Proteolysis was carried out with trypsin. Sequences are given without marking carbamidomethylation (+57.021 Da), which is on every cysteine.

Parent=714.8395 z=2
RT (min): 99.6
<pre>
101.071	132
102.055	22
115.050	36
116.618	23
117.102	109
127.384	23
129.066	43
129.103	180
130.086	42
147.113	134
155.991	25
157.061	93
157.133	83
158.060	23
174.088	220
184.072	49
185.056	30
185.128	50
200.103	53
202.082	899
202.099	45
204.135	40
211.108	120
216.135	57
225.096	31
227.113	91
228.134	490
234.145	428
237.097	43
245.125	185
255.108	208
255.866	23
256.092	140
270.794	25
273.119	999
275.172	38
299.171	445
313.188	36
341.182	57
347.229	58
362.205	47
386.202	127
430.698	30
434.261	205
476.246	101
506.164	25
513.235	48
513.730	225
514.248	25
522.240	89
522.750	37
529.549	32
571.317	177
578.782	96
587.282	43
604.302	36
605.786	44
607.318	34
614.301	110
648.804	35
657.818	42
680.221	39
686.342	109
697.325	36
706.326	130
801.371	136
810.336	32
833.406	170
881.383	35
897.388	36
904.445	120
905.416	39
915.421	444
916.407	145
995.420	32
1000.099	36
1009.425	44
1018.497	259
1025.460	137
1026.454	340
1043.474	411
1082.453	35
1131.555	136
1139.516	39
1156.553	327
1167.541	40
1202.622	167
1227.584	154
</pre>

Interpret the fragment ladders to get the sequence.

For precursor m/z 714.8395 and charge 2+: neutral mass 1427.664 Da.

y ions: C-terminus first, starting mass water plus a proton (19.018):
y1 147.113: +128.095 = K
y2 234.145: +87.032 = S
y3 347.229: +113.084 = L/I
y4 434.261: +87.032 = S
y5 571.317: +137.056 = H
y6 686.342: +115.025 = D
y7 801.371: +115.029 = D
y8 915.421: +114.050 = N
y9 1043.474: +128.053 = Q
y10 1156.553: +113.079 = L/I
y11 1227.584: +71.031 = A
What is left from the last y ion to MH+: 201.09 = a gap that fits N + S (order open)

b series from the N-terminal end, starting value H+ (1.007):
b2 202.082: +201.075 = a gap that fits N + S (order open)
b3 273.119: +71.037 = A
b4 386.202: +113.083 = L/I
b ion 995.420: +609.218 = a stretch of undetermined residues
b ion 1082.453: +87.033 = S
Subtract the last b ion from the whole peptide (MH+, less water): 328.21 = a stretch of undetermined residues

What the steps support is [201.075 Da]ALQNDDHSLSK; they leave the rest open. L is written for L/I.

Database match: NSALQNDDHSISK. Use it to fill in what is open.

The gap of 201.075 is NS, calculated 201.075.
The peptide's calculated mass is 1427.664 Da.

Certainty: high
Fragment matches:
* 101.07 = Imm-Q
* 129.10 = y1-H2O
* 130.09 = y1-NH3
* 147.11 = y1
* 157.13 = internal AL-CO
* 174.09 = a2
* 184.07 = b2-H2O
* 185.06 = b2-NH3
* 185.13 = internal AL
* 202.08 = b2
* 216.14 = y2-H2O
* 225.10 = internal HS
* 234.15 = y2
* 245.13 = a3
* 255.11 = b3-H2O
* 256.09 = b3-NH3
* 273.12 = b3
* 313.19 = internal ALQ
* 347.23 = y3
* 386.20 = b4
* 434.26 = y4
* 513.24 = y9-H2O++
* 513.73 = y9-NH3++
* 522.24 = y9++
* 571.32 = y5
* 578.78 = y10++
* 605.79 = y11-NH3++
* 614.30 = y11++
* 648.80 = y12-H2O++
* 657.82 = y12++
* 686.34 = y6
* 706.33 = precursor-NH3++
* 801.37 = y7
* 915.42 = y8
* 995.42 = b9
* 1025.46 = y9-H2O
* 1026.45 = y9-NH3
* 1043.47 = y9
* 1082.45 = b10
* 1156.55 = y10
* 1227.58 = y11